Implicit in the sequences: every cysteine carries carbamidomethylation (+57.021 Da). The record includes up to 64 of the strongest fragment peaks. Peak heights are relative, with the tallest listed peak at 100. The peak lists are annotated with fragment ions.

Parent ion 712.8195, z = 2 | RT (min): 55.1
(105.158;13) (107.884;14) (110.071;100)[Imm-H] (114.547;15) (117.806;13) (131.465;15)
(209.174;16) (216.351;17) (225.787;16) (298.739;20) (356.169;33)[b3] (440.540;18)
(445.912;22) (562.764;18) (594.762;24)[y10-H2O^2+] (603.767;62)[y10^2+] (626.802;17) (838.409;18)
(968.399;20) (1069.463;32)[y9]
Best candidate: FAHTSETELM[+15.9949]DK (prob. 60%)
Neutral mass: 1423.624 Da

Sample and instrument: The material is from Trichoplax sp. H2. The sample: material: whole animals. The digest was prepared with trypsin. The peptide ions were fragmented by HCD; the mass spectrometer was Q Exactive.